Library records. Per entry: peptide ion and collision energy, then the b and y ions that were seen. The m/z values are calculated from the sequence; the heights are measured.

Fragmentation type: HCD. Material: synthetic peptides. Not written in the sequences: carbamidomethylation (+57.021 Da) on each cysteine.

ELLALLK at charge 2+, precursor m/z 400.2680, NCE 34
#1 147.1128|64 "y1"
#2 243.1339|9 "b2"
#3 260.1969|100 "y2"
#4 279.2047|4 "y5++"
#5 356.2180|1 "b3"
#6 373.2809|49 "y3"
#7 444.3181|75 "y4"
#8 557.4021|38 "y5"
#9 670.4861|2 "y6"

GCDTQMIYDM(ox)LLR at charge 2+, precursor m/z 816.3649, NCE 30
#1 175.1190|28 "y1"
#2 218.0594|31 "b2"
#3 288.2030|11 "y2"
#4 333.0863|24 "b3"
#5 401.2871|6 "y3"
#6 434.1340|25 "b4"
#7 548.3225|20 "y4"
#8 562.1926|10 "b5"
#9 663.3494|27 "y5"
#10 693.2331|15 "b6"
#11 806.3171|5 "b7"
#12 826.4128|100 "y6"
#13 939.4968|68 "y7"
#14 1070.5374|77 "y8"
#15 1198.5958|24 "y9"
#16 1299.6436|13 "y10"
#17 1414.6705|12 "y11"

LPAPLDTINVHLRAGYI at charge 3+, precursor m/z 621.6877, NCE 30
#1 132.1019|9 "y1"
#2 211.1441|31 "b2"
#3 282.1812|17 "b3"
#4 379.2340|2 "b4"
#5 415.2376|6 "y7++"
#6 464.7718|2 "y8++"
#7 578.3353|3 "y10++"
#8 579.3250|11 "y5"
#9 607.3450|3 "b6"
#10 628.8591|9 "y11++"
#11 686.3726|20 "y12++"
#12 692.4090|14 "y6"
#13 708.3926|3 "b7"
#14 742.9146|14 "y13++"
#15 791.4410|100 "y14++"
#16 826.9596|35 "y15++"
#17 829.4679|21 "y7"
#18 866.4807|2 "b16++"
#19 875.4860|10 "y16++"
#20 928.5363|5 "y8"
#21 935.5197|3 "b9"
#22 1042.5792|10 "y9"
#23 1155.6633|3 "y10"
#24 1256.7109|4 "y11"
#25 1371.7379|4 "y12"

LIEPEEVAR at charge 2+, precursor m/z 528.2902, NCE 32
#1 175.1190|9 "y1"
#2 227.1754|45 "b2"
#3 246.1561|12 "y2"
#4 345.2245|9 "y3"
#5 350.6848|25 "y6++"
#6 356.2180|5 "b3"
#7 474.2671|12 "y4"
#8 603.3097|10 "y5"
#9 700.3624|100 "y6"
#10 829.4050|58 "y7"
#11 942.4891|5 "y8"

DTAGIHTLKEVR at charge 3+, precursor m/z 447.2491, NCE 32
#1 175.1190|31 "y1"
#2 217.0819|32 "b2"
#3 274.1874|41 "y2"
#4 373.2320|5 "y6++"
#5 403.2299|13 "y3"
#6 441.7614|62 "y7++"
#7 498.3035|10 "y8++"
#8 526.8142|81 "y9++"
#9 531.3250|27 "y4"
#10 562.3328|100 "y10++"
#11 644.4090|34 "y5"
#12 745.4567|72 "y6"
#13 882.5156|14 "y7"

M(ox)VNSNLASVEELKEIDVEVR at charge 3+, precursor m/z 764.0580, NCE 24
#1 175.1190|2 "y1"
#2 247.1111|43 "b2"
#3 274.1874|10 "y2"
#4 361.1540|14 "b3"
#5 448.1860|4 "b4"
#6 494.2771|4 "y8++"
#7 502.2984|12 "y4"
#8 550.8192|4 "y9++"
#9 562.2290|2 "b5"
#10 615.3405|2 "y10++"
#11 617.3253|6 "y5"
#12 675.3130|6 "b6"
#13 679.8618|6 "y11++"
#14 729.3959|6 "y12++"
#15 730.4094|6 "y6"
#16 746.3502|2 "b7"
#17 772.9119|22 "y13++"
#18 808.4305|39 "y14++"
#19 859.4520|10 "y7"
#20 864.9725|16 "y15++"
#21 921.9940|16 "y16++"
#22 965.5100|31 "y17++"
#23 987.5469|4 "y8"
#24 1022.5315|100 "y18++"
#25 1072.0657|8 "y19++"

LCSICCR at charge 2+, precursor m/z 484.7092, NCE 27
#1 175.1190|2 "y1"
#2 274.1220|23 "b2"
#3 335.1496|3 "y2"
#4 361.1540|5 "b3"
#5 428.1671|23 "y6++"
#6 495.1802|19 "y3"
#7 608.2643|13 "y4"
#8 695.2963|100 "y5"
#9 855.3270|23 "y6"

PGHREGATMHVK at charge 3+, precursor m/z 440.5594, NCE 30
#1 147.1128|34 "y1"
#2 155.0815|7 "b2"
#3 246.1812|26 "y2"
#4 317.6564|2 "b6++"
#5 353.1750|2 "b7++"
#6 383.2401|8 "y3"
#7 403.6988|18 "b8++"
#8 469.2191|19 "b9++"
#9 514.7689|10 "y9++"
#10 537.7485|44 "b10++"
#11 583.2984|26 "y10++"
#12 587.2827|6 "b11++"
#13 611.8091|100 "y11++"
#14 615.3283|4 "y5"
#15 806.3904|9 "b8"
#16 937.4308|52 "b9"

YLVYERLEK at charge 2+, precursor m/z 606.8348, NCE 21
#1 147.1128|25 "y1"
#2 276.1554|7 "y2"
#3 277.1547|96 "b2"
#4 376.2231|27 "b3"
#5 419.2269|3 "y6++"
#6 468.7611|60 "y7++"
#7 469.2607|24 "b7++"
#8 525.3031|23 "y8++"
#9 533.7820|6 "b8++"
#10 539.2864|2 "b4"
#11 545.3406|18 "y4"
#12 668.3290|6 "b5"
#13 674.3832|17 "y5"
#14 824.4301|3 "b6"
#15 837.4465|74 "y6"
#16 936.5149|100 "y7"
#17 937.5142|42 "b7"
#18 1049.5990|5 "y8"
#19 1066.5568|28 "b8"

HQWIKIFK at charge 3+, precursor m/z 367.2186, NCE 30
#1 147.1128|53 "y1"
#2 226.6057|4 "b3++"
#3 266.1248|98 "b2"
#4 268.1837|3 "y4++"
#5 294.1812|95 "y2"
#6 324.7258|1 "y5++"
#7 347.1952|1 "b5++"
#8 403.7372|18 "b6++"
#9 407.2653|39 "y3"
#10 452.2041|100 "b3"
#11 477.2714|4 "b7++"
#12 535.3602|31 "y4"
#13 565.2881|42 "b4"
#14 648.4443|7 "y5"
#15 693.3831|12 "b5"

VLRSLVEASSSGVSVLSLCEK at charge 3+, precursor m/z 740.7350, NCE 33
#1 147.1128|31 "y1"
#2 213.1598|13 "b2"
#3 276.1554|13 "y2"
#4 399.2476|7 "b7++"
#5 434.7662|13 "b8++"
#6 436.1860|44 "y3"
#7 478.2822|4 "b9++"
#8 549.2701|31 "y4"
#9 569.3770|13 "b5"
#10 593.8250|4 "b12++"
#11 636.3021|82 "y5"
#12 668.4454|38 "b6"
#13 686.8752|4 "b14++"
#14 749.3862|89 "y6"
#15 797.4880|44 "b7"
#16 848.4546|38 "y7"
#17 868.5251|40 "b8"
#18 935.4866|100 "y8"
#19 955.5571|29 "b9"
#20 1034.5551|7 "y9"
#21 1042.5891|18 "b10"
#22 1091.5765|22 "y10"
#23 1129.6212|7 "b11"
#24 1178.6085|7 "y11"
#25 1186.6426|47 "b12"

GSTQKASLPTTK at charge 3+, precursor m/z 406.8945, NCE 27
#1 145.0608|10 "b2"
#2 147.1128|7 "y1"
#3 223.6341|55 "y4++"
#4 248.1605|16 "y2"
#5 280.1761|1 "y5++"
#6 330.6692|1 "b7++"
#7 349.2082|14 "y3"
#8 374.1670|1 "b4"
#9 423.2582|6 "y8++"
#10 446.2609|100 "y4"
#11 487.2875|2 "y9++"
#12 502.2620|2 "b5"
#13 537.8113|25 "y10++"
#14 559.3450|5 "y5"
#15 573.2991|3 "b6"
#16 581.3273|1 "y11++"
#17 646.3770|12 "y6"
#18 660.3311|22 "b7"
#19 717.4141|12 "y7"
#20 773.4152|4 "b8"
#21 845.5091|8 "y8"